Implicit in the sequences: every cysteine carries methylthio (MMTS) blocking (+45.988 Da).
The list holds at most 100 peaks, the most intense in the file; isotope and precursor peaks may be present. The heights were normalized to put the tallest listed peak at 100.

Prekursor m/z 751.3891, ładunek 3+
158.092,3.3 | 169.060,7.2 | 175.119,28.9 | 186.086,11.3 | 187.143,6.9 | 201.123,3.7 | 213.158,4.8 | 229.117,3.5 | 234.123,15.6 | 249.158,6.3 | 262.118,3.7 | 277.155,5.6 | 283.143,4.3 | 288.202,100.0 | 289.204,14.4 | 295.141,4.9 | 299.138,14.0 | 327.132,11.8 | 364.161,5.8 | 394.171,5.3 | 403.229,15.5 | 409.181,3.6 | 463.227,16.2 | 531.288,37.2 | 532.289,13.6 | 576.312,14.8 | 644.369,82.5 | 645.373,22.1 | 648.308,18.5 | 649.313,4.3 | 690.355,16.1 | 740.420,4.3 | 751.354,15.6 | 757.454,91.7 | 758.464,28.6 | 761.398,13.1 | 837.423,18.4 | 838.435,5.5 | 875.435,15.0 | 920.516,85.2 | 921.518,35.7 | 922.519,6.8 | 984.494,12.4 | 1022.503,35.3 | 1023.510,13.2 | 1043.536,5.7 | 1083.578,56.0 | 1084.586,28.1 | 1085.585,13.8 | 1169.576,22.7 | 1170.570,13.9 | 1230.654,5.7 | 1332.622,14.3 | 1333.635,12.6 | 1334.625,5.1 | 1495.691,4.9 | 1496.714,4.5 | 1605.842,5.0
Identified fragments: y(2) (288.202) | y(6) (757.454) | y(7) (920.516) | y(5) (644.369) | y(8) (1083.578) | y(4) (531.288) | y(7) 13C (921.518) | b(9) (1022.503) | y(1) (175.119) | y(6) 13C (758.464) | y(8) 13C (1084.586) | b(10) (1169.576) | y(5) 13C (645.373) | b(6) (648.308) | internal-PEHV (463.227) | internal-PEHVIN (690.355) | internal-NF-CO (234.123) | y(3) (403.229) | b(8) (875.435) | internal-PEHVI (576.312) | y(2) 13C (289.204) | b(11) (1332.622) | internal-YY-CO (299.138) | b(10) 13C (1170.570) | y(8) 13C2 (1085.585) | y(4) 13C (532.289) | b(9) 13C (1023.510) | b(7) (761.398) | b(11) 13C (1333.635) | internal-YY (327.132) | b(2) (186.086) | b(2)-NH3 (169.060) | y(7) 13C2 (922.519) | internal-YL-CO (249.158) | internal-PEH (364.161) | y(9) (1230.654) | internal-YL (277.155) | b(4)-H2O (394.171) | internal-FF (295.141) | b(12) (1495.691) | internal-VI (213.158) | b(6) 13C (649.313) | y(6)-NH3 (740.420) | b(3) (283.143) | internal-NF (262.118) | internal-DL-CO (201.123) | internal-DL (229.117) | a(2) (158.092)
Shortlist:
* GQPEHVINFFYYLIQDLR - secure
Monoisotopic mass: 2251.1426 Da
Explained intensity: 92%
Bonds covered: 14 of 17
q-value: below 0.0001
Protein match: Glutamate synthase [NADH] (GLT1, Q12680)
Measured neutral mass: 2251.145 Da
Residues the ladder does not order: G1-Q2, E4-V6

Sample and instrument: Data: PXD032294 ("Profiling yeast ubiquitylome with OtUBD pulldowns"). The sample originates from Saccharomyces cerevisiae. Conditions of this sample: material: whole cell lysate, affinity pulldown eluate; medium: YPD; time: mid-exponential phase. Protease used: trypsin. The mass spectrometer used for acquisition was Q Exactive.